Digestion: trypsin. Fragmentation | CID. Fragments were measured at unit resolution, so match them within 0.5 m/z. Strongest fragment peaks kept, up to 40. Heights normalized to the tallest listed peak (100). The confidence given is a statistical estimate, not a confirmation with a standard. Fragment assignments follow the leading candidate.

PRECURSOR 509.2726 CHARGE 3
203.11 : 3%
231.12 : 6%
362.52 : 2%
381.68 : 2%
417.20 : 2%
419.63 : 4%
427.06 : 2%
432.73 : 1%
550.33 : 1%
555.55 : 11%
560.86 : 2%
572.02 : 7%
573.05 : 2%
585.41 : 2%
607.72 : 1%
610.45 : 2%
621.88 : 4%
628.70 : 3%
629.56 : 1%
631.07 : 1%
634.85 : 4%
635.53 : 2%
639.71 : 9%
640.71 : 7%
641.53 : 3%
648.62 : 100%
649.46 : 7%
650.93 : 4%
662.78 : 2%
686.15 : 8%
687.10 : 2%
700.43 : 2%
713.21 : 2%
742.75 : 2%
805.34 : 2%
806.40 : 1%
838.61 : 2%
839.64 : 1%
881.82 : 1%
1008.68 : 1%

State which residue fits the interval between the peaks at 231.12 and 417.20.
Peak-to-peak difference 186.08; matches tryptophan (W), residue mass 186.08.

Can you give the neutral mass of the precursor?
1524.796 Da = 3 × (m/z − 1.00728).

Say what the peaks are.
y5 at 610.45, y6(2+) +I at 362.52, y7(2+) +D at 419.63, y10(2+) +TGI at 555.55, y11(2+) +W at 648.62, y12(2+) +E at 713.21, b2 +TE at 231.12, b3 +W at 417.20, b11(2+) at 621.88, y11-H2O(2+) at 639.71, a2 at 203.11

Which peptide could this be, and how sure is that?
TEWTGIDIVNLHK (prob. 0.99)

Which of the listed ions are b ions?
b2, b3 and b11.